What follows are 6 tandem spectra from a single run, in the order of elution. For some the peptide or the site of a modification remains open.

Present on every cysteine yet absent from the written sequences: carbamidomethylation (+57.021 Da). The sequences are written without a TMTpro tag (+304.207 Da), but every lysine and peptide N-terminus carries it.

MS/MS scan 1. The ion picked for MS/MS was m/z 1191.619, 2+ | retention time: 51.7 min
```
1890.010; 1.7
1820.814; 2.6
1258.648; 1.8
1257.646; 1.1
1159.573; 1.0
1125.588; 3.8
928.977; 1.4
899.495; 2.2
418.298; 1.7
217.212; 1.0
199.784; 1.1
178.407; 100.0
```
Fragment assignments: nothing assigned
Candidate: no peptide assigned

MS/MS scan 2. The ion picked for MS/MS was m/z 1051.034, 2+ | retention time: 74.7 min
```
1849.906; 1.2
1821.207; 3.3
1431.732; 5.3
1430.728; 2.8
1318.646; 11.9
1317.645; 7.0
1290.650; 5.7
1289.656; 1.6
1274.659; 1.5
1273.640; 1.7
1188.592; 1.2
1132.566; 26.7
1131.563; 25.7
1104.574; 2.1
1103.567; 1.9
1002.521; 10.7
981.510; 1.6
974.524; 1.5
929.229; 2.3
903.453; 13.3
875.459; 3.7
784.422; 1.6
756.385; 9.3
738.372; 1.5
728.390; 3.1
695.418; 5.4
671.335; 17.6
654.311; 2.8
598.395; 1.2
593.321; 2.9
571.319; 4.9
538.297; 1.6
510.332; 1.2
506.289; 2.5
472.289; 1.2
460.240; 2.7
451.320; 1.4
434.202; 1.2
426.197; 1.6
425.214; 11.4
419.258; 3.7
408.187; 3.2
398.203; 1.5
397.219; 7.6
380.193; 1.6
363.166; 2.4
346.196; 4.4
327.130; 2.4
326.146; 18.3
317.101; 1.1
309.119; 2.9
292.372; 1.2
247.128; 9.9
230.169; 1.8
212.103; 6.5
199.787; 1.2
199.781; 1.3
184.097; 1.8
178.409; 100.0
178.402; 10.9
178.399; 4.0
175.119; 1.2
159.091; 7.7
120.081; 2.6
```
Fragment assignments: nothing assigned
Candidate: unassigned

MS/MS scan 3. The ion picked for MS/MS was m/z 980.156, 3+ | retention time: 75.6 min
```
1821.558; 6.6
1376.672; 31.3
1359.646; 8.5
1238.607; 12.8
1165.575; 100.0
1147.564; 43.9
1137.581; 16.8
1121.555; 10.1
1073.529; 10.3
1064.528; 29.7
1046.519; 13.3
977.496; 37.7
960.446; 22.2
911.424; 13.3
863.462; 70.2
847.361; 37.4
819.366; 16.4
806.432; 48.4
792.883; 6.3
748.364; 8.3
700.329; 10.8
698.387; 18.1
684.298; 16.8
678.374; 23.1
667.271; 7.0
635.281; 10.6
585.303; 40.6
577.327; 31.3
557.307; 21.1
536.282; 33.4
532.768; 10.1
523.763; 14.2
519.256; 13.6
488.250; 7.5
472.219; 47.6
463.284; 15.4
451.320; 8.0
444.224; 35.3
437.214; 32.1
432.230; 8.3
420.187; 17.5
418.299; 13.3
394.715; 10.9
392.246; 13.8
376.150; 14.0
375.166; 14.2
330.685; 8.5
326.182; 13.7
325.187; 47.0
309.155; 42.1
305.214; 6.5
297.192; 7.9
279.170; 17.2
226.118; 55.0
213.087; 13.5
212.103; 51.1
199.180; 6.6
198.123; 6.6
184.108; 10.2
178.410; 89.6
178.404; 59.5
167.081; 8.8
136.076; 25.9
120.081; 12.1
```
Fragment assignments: nothing assigned
Candidate: no reliable match

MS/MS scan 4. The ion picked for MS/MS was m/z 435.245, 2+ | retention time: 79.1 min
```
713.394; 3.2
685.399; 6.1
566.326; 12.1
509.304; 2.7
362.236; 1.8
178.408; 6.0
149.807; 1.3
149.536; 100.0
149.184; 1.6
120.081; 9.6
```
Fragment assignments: nothing assigned
Candidate: none found

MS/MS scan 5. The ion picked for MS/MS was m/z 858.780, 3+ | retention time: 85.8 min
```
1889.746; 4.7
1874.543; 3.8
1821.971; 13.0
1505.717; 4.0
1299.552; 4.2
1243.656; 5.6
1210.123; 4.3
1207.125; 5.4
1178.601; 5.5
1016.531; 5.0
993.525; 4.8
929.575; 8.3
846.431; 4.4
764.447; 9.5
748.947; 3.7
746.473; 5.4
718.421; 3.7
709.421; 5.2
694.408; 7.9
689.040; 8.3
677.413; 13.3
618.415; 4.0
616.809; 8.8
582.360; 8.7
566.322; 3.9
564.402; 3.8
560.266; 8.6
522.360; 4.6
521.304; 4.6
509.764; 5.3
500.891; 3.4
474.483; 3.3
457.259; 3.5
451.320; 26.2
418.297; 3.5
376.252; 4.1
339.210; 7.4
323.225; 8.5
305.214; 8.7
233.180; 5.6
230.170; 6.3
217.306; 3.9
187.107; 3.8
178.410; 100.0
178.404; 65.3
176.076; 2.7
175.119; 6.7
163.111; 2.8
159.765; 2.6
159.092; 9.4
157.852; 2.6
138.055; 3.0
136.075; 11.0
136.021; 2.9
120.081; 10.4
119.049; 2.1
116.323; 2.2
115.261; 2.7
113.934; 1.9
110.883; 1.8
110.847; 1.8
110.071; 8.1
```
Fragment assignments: nothing assigned
Candidate: unidentified

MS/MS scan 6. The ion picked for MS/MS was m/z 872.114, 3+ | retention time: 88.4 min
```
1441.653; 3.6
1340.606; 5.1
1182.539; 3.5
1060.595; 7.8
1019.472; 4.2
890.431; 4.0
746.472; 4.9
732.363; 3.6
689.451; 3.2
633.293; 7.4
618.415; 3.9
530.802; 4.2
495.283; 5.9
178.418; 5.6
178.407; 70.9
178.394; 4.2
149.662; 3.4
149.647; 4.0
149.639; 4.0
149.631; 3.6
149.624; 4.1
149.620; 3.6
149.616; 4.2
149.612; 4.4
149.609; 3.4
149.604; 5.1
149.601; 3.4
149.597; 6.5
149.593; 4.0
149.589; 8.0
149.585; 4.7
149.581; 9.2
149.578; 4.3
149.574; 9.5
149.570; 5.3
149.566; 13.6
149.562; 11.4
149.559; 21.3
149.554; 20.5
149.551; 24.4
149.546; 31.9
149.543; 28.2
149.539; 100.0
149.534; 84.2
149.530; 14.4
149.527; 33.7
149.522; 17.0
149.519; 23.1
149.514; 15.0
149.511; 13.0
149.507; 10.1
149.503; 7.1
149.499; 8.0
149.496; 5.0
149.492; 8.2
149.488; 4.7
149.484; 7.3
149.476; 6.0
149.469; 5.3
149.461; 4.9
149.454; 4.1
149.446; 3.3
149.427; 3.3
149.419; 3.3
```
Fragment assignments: nothing assigned
Candidate: no peptide assigned

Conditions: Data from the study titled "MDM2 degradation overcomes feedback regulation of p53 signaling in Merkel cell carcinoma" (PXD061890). The origin of the sample is Homo sapiens. The study tests whether degrading MDM2 (KTX-049, KT-253) activates p53 more potently than inhibiting it (DS-3032) in Merkel cell carcinoma. In this dataset, virus-positive MCC cell lines MKL-1 and WaGa were treated in triplicate with DMSO, KTX-049 or DS-3032 for 1 or 24 h. Their proteomes were profiled by TMT multiplexing, with each run being one fraction of a cell-line plex. The sample was digested using trypsin. Fragmentation: HCD; instrument: Orbitrap Fusion Lumos.